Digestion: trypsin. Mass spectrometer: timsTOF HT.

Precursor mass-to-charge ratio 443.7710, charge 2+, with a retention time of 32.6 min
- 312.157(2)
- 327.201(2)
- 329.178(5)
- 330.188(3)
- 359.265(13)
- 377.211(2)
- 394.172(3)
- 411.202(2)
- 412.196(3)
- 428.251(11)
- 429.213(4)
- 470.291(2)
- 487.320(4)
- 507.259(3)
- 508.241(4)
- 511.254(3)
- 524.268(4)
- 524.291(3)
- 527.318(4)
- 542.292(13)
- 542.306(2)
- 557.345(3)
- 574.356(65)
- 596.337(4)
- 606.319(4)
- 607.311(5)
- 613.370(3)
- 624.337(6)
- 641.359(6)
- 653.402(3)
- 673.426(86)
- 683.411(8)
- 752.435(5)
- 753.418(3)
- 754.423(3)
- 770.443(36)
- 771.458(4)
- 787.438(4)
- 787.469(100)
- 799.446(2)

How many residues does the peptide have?
A total of 8 residues.

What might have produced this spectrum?
VNVSQLVK
Assignment confidence: near certain
Also possible: none found

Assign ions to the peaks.
y3 = 359.27, internal VSQL = 428.25, internal NVSQ = 429.21, y4-NH3 = 470.29, y4 = 487.32, b5-NH3 = 511.25, y5 = 574.36, a6 = 613.37, b6-NH3 = 624.34, b6 = 641.36, y6 = 673.43, y7-NH3 = 770.44, y7 = 787.47

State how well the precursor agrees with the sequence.
Using the theoretical m/z of 443.7715, one obtains an error of -1.0 ppm.

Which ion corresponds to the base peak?
The m/z 787.469 peak is y7, meaning the last 7 residues (NVSQLVK), charge 1+.